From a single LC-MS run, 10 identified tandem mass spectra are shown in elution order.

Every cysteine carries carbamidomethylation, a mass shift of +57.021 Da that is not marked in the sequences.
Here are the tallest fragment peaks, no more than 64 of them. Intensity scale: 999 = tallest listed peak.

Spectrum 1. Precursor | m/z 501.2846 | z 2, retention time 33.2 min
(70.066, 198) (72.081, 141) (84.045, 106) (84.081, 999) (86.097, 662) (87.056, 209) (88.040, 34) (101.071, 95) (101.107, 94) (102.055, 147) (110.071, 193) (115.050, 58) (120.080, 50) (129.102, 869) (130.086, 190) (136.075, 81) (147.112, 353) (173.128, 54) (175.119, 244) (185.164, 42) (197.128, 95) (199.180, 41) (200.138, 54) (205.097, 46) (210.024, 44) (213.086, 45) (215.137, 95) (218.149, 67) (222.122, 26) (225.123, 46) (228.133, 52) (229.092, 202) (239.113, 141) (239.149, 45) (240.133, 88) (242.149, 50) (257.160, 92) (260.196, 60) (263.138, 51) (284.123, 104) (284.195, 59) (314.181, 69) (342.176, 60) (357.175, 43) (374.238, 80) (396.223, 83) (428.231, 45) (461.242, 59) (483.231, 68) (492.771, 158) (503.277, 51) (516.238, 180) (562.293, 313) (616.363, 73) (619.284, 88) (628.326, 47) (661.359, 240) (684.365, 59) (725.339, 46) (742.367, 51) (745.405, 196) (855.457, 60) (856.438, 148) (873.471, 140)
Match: KQELENLK [secure]
Assigned peaks: 84.045 (immonium E-H2O), 84.081 (immonium K-NH3), 86.097 (immonium L/I), 87.056 (immonium N), 101.071 (immonium Q), 101.107 (a1), 102.055 (immonium E), 129.102 (y1-H2O), 130.086 (y1-NH3), 147.112 (y1), 239.149 (b2-H2O), 240.133 (b2-NH3), 257.160 (b2), 260.196 (y2), 357.175 (int(LEN)), 374.238 (y3), 428.231 (b7^2), 492.771 (parent-NH3^2), 503.277 (y4), 616.363 (y5), 628.326 (b5), 725.339 (b6-NH3), 742.367 (b6), 745.405 (y6), 855.457 (b7), 856.438 (y7-NH3), 873.471 (y7)
Apparently also in the isolation window: GGNLVTGTQR, 2+, precursor 501.77. Ions: 115.050 (b2), 175.119 (y1), 229.092 (b3), 342.176 (b4), 461.242 (y4), 562.293 (y5), 661.359 (y6)

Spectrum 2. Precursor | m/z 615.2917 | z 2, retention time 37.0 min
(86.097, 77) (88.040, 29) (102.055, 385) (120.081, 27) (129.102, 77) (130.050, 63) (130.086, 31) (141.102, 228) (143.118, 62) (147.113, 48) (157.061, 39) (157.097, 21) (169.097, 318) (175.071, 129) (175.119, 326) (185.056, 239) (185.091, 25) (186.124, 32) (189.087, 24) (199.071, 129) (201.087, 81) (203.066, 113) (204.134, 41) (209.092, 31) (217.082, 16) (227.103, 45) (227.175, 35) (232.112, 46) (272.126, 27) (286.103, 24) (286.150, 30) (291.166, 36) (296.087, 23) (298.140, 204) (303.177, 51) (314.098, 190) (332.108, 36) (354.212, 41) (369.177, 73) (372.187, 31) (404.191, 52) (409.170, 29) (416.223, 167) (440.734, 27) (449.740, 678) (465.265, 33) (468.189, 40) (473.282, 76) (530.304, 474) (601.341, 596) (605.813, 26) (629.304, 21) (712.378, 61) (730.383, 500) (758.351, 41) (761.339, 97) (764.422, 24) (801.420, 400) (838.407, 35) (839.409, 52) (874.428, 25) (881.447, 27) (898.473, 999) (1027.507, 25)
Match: DSEPAEAGGIQR [secure]
Assigned peaks: 86.097 (immonium L/I), 88.040 (a1), 102.055 (immonium E), 141.102 (int(PA-CO)), 169.097 (int(PA)), 175.071 (a2), 175.119 (y1), 185.056 (b2-H2O), 189.087 (int(SE-CO)), 199.071 (int(SE-H2O)), 201.087 (int(AE)), 203.066 (b2), 209.092 (int(EP-H2O)), 217.082 (int(SE)), 227.103 (int(EP)), 272.126 (int(AEA)), 286.150 (y2-NH3), 298.140 (int(EPA)), 303.177 (y2), 314.098 (b3-H2O), 332.108 (b3), 369.177 (int(PAEA)), 440.734 (y9-H2O^2), 449.740 (y9^2), 473.282 (y4), 530.304 (y5), 601.341 (y6), 712.378 (y7-H2O), 730.383 (y7), 801.420 (y8), 881.447 (y9-NH3), 898.473 (y9), 1027.507 (y10)

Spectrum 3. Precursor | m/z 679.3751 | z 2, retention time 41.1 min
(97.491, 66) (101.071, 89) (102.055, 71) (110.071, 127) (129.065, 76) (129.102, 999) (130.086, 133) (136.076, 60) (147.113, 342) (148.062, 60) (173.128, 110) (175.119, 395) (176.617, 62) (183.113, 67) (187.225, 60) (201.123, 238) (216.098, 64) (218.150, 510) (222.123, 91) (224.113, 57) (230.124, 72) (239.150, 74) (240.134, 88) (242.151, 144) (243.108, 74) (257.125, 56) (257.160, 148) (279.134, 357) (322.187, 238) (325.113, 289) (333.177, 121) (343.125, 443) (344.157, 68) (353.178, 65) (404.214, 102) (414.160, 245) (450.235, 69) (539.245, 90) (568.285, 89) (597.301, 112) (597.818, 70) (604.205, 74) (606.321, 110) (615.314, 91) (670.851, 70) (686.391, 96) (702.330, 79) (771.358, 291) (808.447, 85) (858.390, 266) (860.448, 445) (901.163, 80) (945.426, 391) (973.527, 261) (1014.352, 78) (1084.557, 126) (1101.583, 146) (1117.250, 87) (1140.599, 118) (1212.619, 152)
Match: KQQLTNQLADAK [secure]
Assigned peaks: 101.071 (immonium Q), 129.102 (y1-H2O), 130.086 (y1-NH3), 147.113 (y1), 201.123 (y2-NH3), 218.150 (y2), 239.150 (b2-H2O), 240.134 (b2-NH3), 257.160 (b2), 333.177 (y3), 344.157 (int(TNQ)), 404.214 (y4), 606.321 (b11^2), 860.448 (y8), 973.527 (y9), 1084.557 (y10-NH3), 1101.583 (y10), 1140.599 (b10), 1212.619 (y11-NH3)

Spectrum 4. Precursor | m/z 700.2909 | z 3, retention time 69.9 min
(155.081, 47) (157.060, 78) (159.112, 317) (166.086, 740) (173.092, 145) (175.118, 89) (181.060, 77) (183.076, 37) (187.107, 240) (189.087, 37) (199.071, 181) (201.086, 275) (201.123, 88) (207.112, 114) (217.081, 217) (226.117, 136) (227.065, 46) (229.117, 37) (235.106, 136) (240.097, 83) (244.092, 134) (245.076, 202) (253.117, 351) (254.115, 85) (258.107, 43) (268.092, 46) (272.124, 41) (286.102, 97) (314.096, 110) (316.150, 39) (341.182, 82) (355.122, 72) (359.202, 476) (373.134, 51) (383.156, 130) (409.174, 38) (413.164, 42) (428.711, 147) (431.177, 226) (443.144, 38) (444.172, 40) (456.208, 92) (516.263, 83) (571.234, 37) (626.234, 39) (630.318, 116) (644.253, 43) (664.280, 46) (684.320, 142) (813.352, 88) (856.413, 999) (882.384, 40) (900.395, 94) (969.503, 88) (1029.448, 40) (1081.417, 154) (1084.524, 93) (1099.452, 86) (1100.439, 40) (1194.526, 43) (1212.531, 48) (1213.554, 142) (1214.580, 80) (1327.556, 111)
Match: EAAEQDPDKDIDESESSSF [probable]
Assigned peaks: 166.086 (y1), 173.092 (a2), 183.076 (b2-H2O), 201.086 (b2), 235.106 (y2-H2O), 253.117 (y2), 254.115 (b3-H2O), 272.124 (b3), 341.182 (int(PDK)), 355.122 (int(EQD-H2O)), 373.134 (int(EQD)), 383.156 (b4-H2O), 409.174 (y4-H2O), 444.172 (int(AEQD)), 456.208 (int(DPDK)), 626.234 (b6-H2O), 644.253 (b6), 664.280 (b12^2), 684.320 (int(PDKDID)), 1099.452 (b10), 1194.526 (b11-H2O), 1212.531 (b11), 1327.556 (b12)
Apparently also in the isolation window: SVEDLPEGVDPSR, 2+, precursor 700.34. Ions: 175.118 (y1), 187.107 (b2), 316.150 (b3), 359.202 (y3), 431.177 (b4), 630.318 (y6), 856.413 (y8), 969.503 (y9), 1084.524 (y10)

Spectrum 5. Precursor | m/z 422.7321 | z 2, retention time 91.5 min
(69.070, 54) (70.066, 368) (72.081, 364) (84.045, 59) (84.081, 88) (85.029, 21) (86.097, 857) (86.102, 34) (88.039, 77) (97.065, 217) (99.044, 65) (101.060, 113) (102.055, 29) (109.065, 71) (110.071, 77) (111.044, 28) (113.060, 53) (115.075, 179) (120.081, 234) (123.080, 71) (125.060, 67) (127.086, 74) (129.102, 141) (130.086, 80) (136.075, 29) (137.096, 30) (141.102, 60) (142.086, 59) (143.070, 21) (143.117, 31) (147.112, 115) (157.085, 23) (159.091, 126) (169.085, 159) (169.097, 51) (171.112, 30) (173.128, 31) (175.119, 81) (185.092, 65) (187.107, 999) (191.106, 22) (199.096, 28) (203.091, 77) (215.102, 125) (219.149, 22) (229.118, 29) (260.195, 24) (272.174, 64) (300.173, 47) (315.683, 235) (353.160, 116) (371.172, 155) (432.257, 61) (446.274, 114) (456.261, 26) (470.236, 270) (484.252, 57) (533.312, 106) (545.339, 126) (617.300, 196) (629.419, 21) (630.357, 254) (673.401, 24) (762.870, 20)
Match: DVPSWLK [secure]
Assigned peaks: 70.066 (immonium P), 72.081 (immonium V), 84.081 (immonium K-NH3), 86.097 (immonium L/I), 88.039 (a1), 129.102 (y1-H2O), 130.086 (y1-NH3), 147.112 (y1), 159.091 (immonium W), 185.092 (int(PS)), 187.107 (a2), 215.102 (b2), 260.195 (y2), 315.683 (y5^2), 353.160 (int(PSW-H2O)), 371.172 (int(PSW)), 446.274 (y3), 470.236 (int(VPSW)), 484.252 (int(PSWL)), 533.312 (y4), 630.357 (y5)

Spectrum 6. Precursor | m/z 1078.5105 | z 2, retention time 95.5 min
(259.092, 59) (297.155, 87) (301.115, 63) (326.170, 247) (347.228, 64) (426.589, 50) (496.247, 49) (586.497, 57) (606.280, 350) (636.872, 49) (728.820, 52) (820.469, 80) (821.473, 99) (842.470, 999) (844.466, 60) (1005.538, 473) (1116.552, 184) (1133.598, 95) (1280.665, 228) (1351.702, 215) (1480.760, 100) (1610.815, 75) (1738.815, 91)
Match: GSSSVEEEAFQYPAQQASLK [probable]
Assigned peaks: 259.092 (int(EE)), 297.155 (int(PAQ)), 301.115 (b4-H2O), 347.228 (y3), 842.470 (y8), 1005.538 (y9), 1116.552 (y10-NH3), 1133.598 (y10), 1280.665 (y11), 1351.702 (y12), 1480.760 (y13), 1738.815 (y15)

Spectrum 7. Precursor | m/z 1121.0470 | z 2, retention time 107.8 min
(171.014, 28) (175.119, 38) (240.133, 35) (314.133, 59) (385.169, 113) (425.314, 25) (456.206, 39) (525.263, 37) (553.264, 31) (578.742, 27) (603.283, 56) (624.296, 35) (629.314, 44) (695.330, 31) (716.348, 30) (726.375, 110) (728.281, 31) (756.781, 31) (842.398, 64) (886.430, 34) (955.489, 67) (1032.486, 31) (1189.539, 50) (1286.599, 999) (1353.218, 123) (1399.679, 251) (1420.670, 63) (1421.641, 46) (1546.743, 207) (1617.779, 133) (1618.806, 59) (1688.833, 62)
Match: (pyro)-QKPSEAAFLPSSEYGQYTVR [probable]
Assigned peaks: 175.119 (y1), 240.133 (b2), 314.133 (int(PSE)), 385.169 (int(PSEA)), 456.206 (int(PSEAA)), 525.263 (a5), 553.264 (b5), 624.296 (b6), 695.330 (b7), 842.398 (b8), 886.430 (y7), 955.489 (b9), 1189.539 (y10), 1286.599 (y11), 1399.679 (y12), 1546.743 (y13), 1617.779 (y14), 1688.833 (y15)

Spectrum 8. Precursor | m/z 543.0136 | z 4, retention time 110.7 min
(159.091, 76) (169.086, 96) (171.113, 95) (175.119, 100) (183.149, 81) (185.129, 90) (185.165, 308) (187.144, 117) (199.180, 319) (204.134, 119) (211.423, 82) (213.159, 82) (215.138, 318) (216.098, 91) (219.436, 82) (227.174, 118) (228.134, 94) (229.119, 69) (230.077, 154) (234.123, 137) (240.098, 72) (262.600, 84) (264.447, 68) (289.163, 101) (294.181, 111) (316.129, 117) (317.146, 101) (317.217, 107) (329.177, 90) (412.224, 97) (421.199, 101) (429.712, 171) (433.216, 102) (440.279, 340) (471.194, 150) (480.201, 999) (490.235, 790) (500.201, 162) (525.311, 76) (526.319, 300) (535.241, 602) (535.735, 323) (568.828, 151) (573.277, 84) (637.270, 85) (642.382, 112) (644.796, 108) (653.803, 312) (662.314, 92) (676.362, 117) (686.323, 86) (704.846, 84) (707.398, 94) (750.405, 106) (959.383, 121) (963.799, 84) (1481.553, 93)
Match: ELMTHHVHTYGLIM(ox)GGSNR [probable]
Assigned peaks: 175.119 (y1), 215.138 (a2), 289.163 (y2), 433.216 (y4), 490.235 (y5), 573.277 (y6-CH4SO), 637.270 (y6), 644.796 (b11-H2O^2), 653.803 (b11^2)

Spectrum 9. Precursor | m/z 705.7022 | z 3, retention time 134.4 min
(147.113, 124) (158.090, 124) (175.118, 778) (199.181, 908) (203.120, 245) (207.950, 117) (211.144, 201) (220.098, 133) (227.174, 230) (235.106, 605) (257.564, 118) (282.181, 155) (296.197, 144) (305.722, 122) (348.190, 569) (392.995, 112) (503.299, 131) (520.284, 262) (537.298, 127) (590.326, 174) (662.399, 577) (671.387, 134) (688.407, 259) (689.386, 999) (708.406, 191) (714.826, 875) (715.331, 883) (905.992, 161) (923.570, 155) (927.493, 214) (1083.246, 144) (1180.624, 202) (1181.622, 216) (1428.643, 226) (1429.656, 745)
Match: IISFLLPCDESLHSLQSR [probable]
Assigned peaks: 158.090 (y1-NH3), 175.118 (y1), 199.181 (a2), 227.174 (b2), 296.197 (b3-H2O), 348.190 (int(ISF)), 503.299 (y4), 590.326 (y5), 714.826 (y12^2), 715.331 (y12^2 isotope), 927.493 (y8), 1428.643 (y12)

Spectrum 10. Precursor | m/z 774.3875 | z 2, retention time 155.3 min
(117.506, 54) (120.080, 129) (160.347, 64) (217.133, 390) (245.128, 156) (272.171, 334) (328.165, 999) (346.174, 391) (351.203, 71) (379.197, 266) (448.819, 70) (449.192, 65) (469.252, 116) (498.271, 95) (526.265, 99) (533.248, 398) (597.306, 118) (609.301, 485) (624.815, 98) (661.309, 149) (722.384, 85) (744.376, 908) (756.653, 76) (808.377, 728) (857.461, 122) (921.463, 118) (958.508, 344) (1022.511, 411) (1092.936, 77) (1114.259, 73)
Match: (pyro)-QGLPFTIFQGGM(ox)PR [secure]
Assigned peaks: 120.080 (immonium F), 217.133 (int(PF-CO)), 245.128 (int(PF)), 272.171 (y2), 328.165 (int(PFT-H2O)), 346.174 (int(PFT)), 351.203 (a4), 379.197 (b4), 469.252 (y5-CH4SO), 498.271 (a5), 526.265 (b5), 533.248 (y5), 597.306 (y6-CH4SO), 609.301 (b6-H2O), 624.815 (y11-H2O^2), 661.309 (y6), 722.384 (b7-H2O), 744.376 (y7-CH4SO), 808.377 (y7), 857.461 (y8-CH4SO), 921.463 (y8), 958.508 (y9-CH4SO), 1022.511 (y9)

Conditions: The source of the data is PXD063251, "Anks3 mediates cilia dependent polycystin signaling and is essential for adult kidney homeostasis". Organism(s): Mus musculus. The study asks how Anks3 mediates cilia-dependent polycystin signaling in the kidney. Anks3 was immunoprecipitated from primary kidney cell cultures of an inducible Pkd1 conditional mouse line, with (Pkd1 knockout) or without (wild type) in vitro doxycycline induction, three mice each. The Anks3 interactors and phosphorylation changes were compared by label-free proteomics. Experimental condition: strain: Pkd1 flox/flox; Pax8rtTA; TetOCre; material: primary kidney cell culture; extract: anti-Anks3 immunoprecipitate, 75 kDa gel band. The digesting enzyme was trypsin. Instrument: Q Exactive Plus.